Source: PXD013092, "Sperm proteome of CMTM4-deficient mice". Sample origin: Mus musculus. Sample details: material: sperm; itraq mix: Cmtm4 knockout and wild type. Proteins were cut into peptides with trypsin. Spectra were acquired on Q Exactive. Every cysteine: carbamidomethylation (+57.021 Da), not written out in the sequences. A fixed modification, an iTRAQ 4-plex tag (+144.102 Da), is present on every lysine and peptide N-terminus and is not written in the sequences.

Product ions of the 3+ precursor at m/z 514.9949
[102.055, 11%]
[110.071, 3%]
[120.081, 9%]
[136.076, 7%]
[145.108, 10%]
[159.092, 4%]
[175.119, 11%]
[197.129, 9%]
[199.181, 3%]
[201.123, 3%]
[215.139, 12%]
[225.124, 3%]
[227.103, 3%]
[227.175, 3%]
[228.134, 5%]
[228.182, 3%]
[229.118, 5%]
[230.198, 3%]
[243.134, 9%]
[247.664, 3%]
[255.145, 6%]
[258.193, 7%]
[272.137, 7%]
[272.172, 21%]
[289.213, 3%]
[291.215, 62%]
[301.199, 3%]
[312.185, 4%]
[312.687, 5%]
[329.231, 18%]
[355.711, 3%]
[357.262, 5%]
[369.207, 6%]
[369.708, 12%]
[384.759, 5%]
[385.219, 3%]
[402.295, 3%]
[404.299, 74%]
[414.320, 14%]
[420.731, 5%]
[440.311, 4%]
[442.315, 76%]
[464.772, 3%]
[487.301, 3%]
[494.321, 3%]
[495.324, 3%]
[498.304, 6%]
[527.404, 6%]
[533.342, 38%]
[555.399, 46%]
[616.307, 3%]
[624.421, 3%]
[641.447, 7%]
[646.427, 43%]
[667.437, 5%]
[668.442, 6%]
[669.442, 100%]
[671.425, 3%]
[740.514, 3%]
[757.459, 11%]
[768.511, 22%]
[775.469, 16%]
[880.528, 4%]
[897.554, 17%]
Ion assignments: 102.055 [E immonium], 145.108 [cleaved tag], 199.181 [internal-LL-CO], 201.123 [internal-VE-CO], 215.139 [internal-EL-CO], 225.124 [internal-EL-H2O], 227.175 [internal-LL], 228.134 [internal-LN], 229.118 [internal-VE], 230.198 [a1], 243.134 [internal-EL], 258.193 [b1], 291.215 [y1], 329.231 [b2], 404.299 [y2], 414.320 [a3], 442.315 [b3], 527.404 [a4], 533.342 [y3], 555.399 [b4], 641.447 [a5], 646.427 [y4], 669.442 [b5], 740.514 [a6], 757.459 [y5-H2O], 768.511 [b6], 775.469 [y5], 880.528 [b7-NH3], 897.554 [b7]
Candidate sequences: {"IALLNVELELK": "near certain, 99%"}
Formula: C66[13C]6H127N15[15N]2O19; Calculated mass: 1541.9636 Da; Mass error: -0.5 ppm; Intensity explained: 77%; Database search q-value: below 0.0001; Protein match: T-complex protein 1 subunit eta (Cct7, P80313); Position in protein: 237-247; Protein's organism: Mus musculus; Measured neutral mass: 1541.963 Da; Residues whose order the peaks leave open: none